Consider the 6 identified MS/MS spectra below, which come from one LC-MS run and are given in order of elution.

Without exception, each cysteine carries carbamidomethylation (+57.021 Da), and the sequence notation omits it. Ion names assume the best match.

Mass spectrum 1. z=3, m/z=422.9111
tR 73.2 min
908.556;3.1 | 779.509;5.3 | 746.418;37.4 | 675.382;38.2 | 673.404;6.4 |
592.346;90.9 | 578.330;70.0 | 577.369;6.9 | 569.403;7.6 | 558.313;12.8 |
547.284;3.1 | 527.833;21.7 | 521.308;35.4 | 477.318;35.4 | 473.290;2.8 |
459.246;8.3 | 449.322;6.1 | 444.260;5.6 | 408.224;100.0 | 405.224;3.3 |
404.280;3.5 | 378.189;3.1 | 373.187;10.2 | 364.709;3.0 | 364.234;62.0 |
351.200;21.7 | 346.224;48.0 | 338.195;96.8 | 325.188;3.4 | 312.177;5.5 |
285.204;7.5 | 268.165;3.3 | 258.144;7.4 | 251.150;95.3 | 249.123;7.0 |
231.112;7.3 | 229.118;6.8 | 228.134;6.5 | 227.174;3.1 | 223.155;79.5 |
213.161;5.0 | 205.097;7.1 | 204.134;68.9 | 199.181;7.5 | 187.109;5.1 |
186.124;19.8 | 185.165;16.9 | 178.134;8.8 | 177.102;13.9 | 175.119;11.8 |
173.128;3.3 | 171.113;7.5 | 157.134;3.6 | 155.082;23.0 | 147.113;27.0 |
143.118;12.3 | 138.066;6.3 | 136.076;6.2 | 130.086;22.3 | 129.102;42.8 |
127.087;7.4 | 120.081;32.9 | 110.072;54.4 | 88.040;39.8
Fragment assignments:
  147.113 y1
  204.134 y2
  351.200 y3
  408.224 y4
  521.308 y5
  578.330 y6
  675.382 y7
  338.195 y7++
  251.150 b2
  364.234 b3
  477.318 b4
  592.346 b5
  746.418 b7
  129.102 y1-H2O
  130.086 y1-NH3
  186.124 y2-H2O
  187.109 y2-NH3
  346.224 b3-H2O
  364.709 b7-H2O++
  223.155 a2
  449.322 a4
  127.087 internal PG-CO
  143.118 internal GI-CO
  155.082 internal PG
  171.113 internal GI
  177.102 internal GF-CO
  199.181 internal IL-CO
  205.097 internal GF
  227.174 internal IL
  228.134 internal GIG
  229.118 internal LD
  268.165 internal PGI
  325.188 internal PGIG
  88.040 immonium D
  110.072 immonium H
  120.081 immonium F
Best candidate: HILLDPGIGFGK (99%)
Matched intensity: 86%; From protein: Dihydropteroate synthase (folP, A0ABX6EG24)

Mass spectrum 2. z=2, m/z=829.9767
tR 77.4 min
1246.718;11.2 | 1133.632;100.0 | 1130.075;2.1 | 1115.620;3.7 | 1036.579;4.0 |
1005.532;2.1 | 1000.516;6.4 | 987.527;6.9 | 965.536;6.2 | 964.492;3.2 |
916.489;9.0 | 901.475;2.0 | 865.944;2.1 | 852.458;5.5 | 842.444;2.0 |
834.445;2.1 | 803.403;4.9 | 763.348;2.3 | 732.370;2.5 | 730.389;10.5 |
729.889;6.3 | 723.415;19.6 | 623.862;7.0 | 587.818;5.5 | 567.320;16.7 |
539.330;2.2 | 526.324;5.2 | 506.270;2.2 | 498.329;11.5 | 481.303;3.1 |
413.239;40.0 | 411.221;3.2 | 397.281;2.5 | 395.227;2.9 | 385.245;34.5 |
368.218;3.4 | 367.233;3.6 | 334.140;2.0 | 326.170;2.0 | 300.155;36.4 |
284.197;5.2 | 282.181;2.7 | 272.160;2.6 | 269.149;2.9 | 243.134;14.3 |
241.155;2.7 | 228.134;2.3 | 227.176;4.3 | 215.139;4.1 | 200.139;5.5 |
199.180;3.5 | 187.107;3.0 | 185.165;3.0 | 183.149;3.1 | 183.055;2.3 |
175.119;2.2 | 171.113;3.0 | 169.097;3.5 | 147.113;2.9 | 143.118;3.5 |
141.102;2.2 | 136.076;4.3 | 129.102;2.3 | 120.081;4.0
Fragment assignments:
  147.113 y1
  539.330 y5
  723.415 y7
  852.458 y8
  965.536 y9
  1036.579 y10
  1133.632 y11
  567.320 y11++
  1246.718 y12
  623.862 y12++
  243.134 b2
  300.155 b3
  413.239 b4
  526.324 b5
  129.102 y1-H2O
  200.139 y2-H2O
  385.245 y4-NH3
  834.445 y8-H2O
  1115.620 y11-H2O
  395.227 b4-H2O
  215.139 a2
  272.160 a3
  498.329 a5
  141.102 internal PA-CO
  143.118 internal GI-CO
  169.097 internal PA
  171.113 internal GI
  199.180 internal II-CO
  227.176 internal II
  282.181 internal IPA
  284.197 internal GII
  411.221 internal PALE
  506.270 internal PSHAL
Best candidate: LEGIIPALEPSHALAK (99%)
Matched intensity: 77%

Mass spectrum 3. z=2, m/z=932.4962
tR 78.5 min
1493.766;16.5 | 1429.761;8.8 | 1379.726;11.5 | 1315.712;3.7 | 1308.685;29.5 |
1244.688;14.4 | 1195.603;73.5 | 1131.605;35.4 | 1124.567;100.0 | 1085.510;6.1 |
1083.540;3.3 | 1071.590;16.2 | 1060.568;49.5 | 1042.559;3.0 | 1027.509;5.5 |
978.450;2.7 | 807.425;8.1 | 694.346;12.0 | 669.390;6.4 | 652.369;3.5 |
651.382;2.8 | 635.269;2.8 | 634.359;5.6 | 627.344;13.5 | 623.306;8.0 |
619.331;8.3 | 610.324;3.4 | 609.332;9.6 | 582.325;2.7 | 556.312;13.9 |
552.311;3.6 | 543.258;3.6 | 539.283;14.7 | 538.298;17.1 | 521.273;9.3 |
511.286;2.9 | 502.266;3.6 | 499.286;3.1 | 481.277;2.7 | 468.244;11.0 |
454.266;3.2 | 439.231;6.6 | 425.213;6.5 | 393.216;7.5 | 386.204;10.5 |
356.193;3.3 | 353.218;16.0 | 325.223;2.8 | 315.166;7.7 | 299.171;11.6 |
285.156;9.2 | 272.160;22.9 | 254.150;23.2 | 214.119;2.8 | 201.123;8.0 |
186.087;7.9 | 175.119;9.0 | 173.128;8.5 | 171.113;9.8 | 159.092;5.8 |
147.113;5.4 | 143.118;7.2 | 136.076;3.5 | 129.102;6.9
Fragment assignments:
  147.113 y1
  393.216 y3
  623.306 y5
  694.346 y6
  807.425 y7
  1027.509 y9
  1124.567 y10
  1195.603 y11
  1308.685 y12
  1379.726 y13
  1493.766 y14
  171.113 b2
  272.160 b3
  556.312 b6
  669.390 b7
  129.102 y1-H2O
  1060.568 y10-CH4SO
  1131.605 y11-CH4SO
  1244.688 y12-CH4SO
  1429.761 y14-CH4SO
  254.150 b3-H2O
  353.218 b4-H2O
  468.244 b5-NH3
  538.298 b6-H2O
  539.283 b6-NH3
  651.382 b7-H2O
  652.369 b7-NH3
  143.118 a2
  173.128 internal TV-CO
  186.087 internal NA
  201.123 internal TV
  214.119 internal VN
  285.156 internal VNA
  299.171 internal NAI
  315.166 internal TVN
  386.204 internal TVNA
  502.266 internal PGYIA
  136.076 immonium Y
Best candidate: GITVNAIAPGYIATEM[+15.9949]VK (99%)
Matched intensity: 81%

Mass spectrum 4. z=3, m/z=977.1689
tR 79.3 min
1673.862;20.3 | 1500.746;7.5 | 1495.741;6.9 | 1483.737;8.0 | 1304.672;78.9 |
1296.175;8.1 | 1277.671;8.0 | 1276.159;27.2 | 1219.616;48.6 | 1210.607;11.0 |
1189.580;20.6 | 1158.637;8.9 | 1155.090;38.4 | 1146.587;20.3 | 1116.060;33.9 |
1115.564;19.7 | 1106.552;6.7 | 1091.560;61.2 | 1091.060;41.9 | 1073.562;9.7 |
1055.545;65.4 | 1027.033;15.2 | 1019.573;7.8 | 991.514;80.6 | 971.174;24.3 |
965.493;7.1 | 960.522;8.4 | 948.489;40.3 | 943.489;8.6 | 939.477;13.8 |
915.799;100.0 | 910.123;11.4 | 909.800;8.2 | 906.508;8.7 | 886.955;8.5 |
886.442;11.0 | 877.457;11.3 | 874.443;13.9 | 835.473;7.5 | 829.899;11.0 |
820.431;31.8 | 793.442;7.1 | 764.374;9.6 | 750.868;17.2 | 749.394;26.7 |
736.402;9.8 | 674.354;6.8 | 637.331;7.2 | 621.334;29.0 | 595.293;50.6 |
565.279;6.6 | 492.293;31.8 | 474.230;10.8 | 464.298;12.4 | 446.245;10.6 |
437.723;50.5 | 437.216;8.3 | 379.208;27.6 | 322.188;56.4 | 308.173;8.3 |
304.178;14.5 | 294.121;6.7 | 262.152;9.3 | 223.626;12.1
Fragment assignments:
  446.245 y3
  223.626 y3++
  874.443 y7
  437.723 y7++
  1189.580 y10
  595.293 y10++
  750.868 y13++
  829.899 y15++
  886.442 y16++
  991.514 y18++
  1027.033 y19++
  1055.545 y20++
  1091.060 y21++
  1155.090 y22++
  1219.616 y23++
  1276.159 y24++
  1304.672 y25++
  915.799 y26+++
  939.477 y27+++
  322.188 b3
  379.208 b4
  492.293 b5
  621.334 b6
  749.394 b7
  820.431 b8
  877.457 b9
  948.489 b10
  1158.637 b12
  1146.587 y22-NH3++
  1210.607 y23-H2O++
  304.178 b3-H2O
  464.298 a5
  971.174 precursor-H2O+++
  308.173 internal HGL
  437.216 internal HGLE
  1091.560 y21++ iso1
Best candidate: LAHGLEQAGAPILGTPVDSIDLAEDRDR (99%)
Matched intensity: 80%; From protein: Carbamoyl phosphate synthase large chain (carB, A0A3G8M6W3)

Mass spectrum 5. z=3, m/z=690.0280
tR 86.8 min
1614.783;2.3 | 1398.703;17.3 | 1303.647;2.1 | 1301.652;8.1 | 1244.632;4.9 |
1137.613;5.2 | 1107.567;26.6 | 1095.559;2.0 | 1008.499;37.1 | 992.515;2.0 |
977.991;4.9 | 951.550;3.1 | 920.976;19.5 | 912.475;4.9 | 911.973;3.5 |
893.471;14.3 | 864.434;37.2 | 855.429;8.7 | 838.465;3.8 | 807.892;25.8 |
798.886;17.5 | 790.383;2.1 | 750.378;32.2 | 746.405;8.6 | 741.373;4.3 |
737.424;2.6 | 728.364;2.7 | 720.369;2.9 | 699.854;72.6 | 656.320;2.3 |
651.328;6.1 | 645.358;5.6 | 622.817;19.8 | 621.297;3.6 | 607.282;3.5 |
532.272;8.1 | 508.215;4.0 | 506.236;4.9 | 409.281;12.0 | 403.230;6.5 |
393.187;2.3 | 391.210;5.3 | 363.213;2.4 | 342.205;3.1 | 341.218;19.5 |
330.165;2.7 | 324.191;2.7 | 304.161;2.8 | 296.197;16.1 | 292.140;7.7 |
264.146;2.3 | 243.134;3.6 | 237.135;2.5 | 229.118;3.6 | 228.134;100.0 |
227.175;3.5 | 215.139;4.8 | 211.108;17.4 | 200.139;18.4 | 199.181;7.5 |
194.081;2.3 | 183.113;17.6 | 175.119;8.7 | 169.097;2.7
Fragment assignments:
  175.119 y1
  304.161 y2
  403.230 y3
  532.272 y4
  645.358 y5
  746.405 y6
  893.471 y7
  1008.499 y8
  1107.567 y9
  1244.632 y10
  622.817 y10++
  1301.652 y11
  651.328 y11++
  1398.703 y12
  699.854 y12++
  750.378 y13++
  1614.783 y14
  807.892 y14++
  864.434 y15++
  920.976 y16++
  977.991 y17++
  228.134 b2
  341.218 b3
  741.373 y13-H2O++
  798.886 y14-H2O++
  855.429 y15-H2O++
  911.973 y16-H2O++
  211.108 b2-NH3
  324.191 b3-NH3
  200.139 a2
  199.181 internal II-CO
  215.139 internal TI
  227.175 internal II
  229.118 internal ID
  237.135 internal HV
  243.134 internal IE
  292.140 internal PGH
  330.165 internal IDT
  342.205 internal IID
  391.210 internal PGHV
  393.187 internal TPGH
  506.236 internal PGHVD
  912.475 y16-H2O++ iso1
Best candidate: LNIIDTPGHVDFTIEVER (99%)
Matched intensity: 86%

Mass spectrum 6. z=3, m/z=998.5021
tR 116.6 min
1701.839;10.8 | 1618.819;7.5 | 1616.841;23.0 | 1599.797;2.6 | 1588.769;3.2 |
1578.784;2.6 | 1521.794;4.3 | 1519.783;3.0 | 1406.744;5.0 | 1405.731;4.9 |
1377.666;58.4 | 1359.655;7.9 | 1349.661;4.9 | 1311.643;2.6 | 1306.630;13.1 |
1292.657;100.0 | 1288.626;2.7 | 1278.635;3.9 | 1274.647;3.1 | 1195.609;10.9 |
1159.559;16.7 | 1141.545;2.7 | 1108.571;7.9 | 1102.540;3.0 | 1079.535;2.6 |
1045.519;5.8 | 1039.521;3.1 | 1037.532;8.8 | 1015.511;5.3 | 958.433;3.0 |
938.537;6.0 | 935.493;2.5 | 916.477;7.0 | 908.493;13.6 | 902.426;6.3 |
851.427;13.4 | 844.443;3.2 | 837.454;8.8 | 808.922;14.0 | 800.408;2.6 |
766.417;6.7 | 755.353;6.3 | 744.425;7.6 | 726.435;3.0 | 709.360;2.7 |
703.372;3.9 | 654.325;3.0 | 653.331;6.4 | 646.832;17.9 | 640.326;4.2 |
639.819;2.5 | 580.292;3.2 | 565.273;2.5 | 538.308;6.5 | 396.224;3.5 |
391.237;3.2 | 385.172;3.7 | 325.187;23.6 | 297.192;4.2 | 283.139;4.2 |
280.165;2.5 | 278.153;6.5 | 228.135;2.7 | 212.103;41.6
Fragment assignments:
  278.153 y2
  391.237 y3
  538.308 y4
  653.331 y5
  766.417 y6
  837.454 y7
  908.493 y8
  1037.532 y9
  1108.571 y10
  1195.609 y11
  1292.657 y12
  646.832 y12++
  1405.731 y13
  703.372 y13++
  1519.783 y14
  1616.841 y15
  808.922 y15++
  844.443 y16++
  1039.521 y20++
  744.425 b8
  916.477 b10
  1045.519 b11
  1102.540 b12
  1159.559 b13
  1306.630 b14
  1377.666 b15
  1588.769 b17
  1701.839 b18
  851.427 b18++
  1274.647 y12-H2O
  1599.797 y15-NH3
  800.408 y15-NH3++
  1141.545 b13-H2O
  1288.626 b14-H2O
  1359.655 b15-H2O
  1349.661 b28-H2O++
  1278.635 a14
  212.103 internal PN
  228.135 internal NL
  283.139 internal APN
  325.187 internal PNL
  385.172 internal PSAE
  396.224 internal APNL
  1406.744 y13 iso1
Best candidate: KAGLSTSVGDEGGFAPNLPSAEAALDFIMK (99%)
Matched intensity: 87%; From protein: Enolase (eno, A0A3G8M187)

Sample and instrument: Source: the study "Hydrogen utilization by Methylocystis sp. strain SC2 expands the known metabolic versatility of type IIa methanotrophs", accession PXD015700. Taxon: Methylocystis hydrogenophila. Conditions of this sample: strain: SC2; material: cells. Digested with trypsin. Data acquired on Q Exactive.